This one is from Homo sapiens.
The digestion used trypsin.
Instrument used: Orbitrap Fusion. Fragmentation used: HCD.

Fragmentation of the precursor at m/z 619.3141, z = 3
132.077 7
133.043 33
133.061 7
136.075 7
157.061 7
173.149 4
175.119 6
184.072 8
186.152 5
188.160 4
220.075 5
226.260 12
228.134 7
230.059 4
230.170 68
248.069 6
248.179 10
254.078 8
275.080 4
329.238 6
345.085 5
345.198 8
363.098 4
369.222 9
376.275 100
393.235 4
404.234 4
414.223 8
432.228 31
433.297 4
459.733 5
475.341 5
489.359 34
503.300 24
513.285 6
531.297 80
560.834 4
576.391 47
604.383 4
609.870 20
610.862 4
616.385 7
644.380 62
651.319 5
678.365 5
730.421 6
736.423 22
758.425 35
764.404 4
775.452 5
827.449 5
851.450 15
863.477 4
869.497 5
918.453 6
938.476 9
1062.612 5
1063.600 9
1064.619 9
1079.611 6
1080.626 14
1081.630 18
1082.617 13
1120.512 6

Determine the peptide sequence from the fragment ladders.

Precursor record: m/z 619.3141 | charge 3+ | neutral mass 1854.920 Da.

y-ion series, C-terminus onward, starting at 19.018 (water plus a proton):
y1 376.275: +357.257 = K(+229.16)
y2 489.359: +113.084 = L/I
y3 576.391: +87.032 = S
y4 736.423: +160.032 = C(+57.02)
y5 851.450: +115.027 = D
y6 938.476: +87.026 = S
Final y -> MH+: 917.45 = a gap, left open

b series read N-terminus first; origin at a proton (1.007):
b1 345.198: +344.191 = D with the terminal +229.16
b2 432.228: +87.030 = S
b3 531.297: +99.069 = V
b4 644.380: +113.083 = L/I
b5 758.425: +114.045 = N
b6 918.453: +160.028 = C(+57.02)
b8 1120.512: +202.059 = perhaps A + M, or D + S (order unknown)

The peptide matched here is [TMT6plex]-DSVLNC[Carbamidomethyl]SDC[Carbamidomethyl]SIK[TMT6plex]; its mass is calculated as 1854.922 Da. Note that the steps do not separate L from I.

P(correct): 0.99
Ions assigned:
133.043: imm(C(cam))
220.075: int C[Carbamidomethyl]S-CO
228.134: int LN
230.059: int C[Carbamidomethyl]S-H2O
230.170: whole tag
248.069: int C[Carbamidomethyl]S
275.080: int NC[Carbamidomethyl]
345.085: int C[Carbamidomethyl]SD-H2O
345.198: b1
363.098: int C[Carbamidomethyl]SD
376.275: y1
404.234: a2
432.228: b2
489.359: y2
503.300: a3
513.285: b3-H2O
531.297: b3
576.391: y3
616.385: a4
644.380: b4
736.423: y4
758.425: b5
851.450: y5
918.453: b6
938.476: y6
1120.512: b8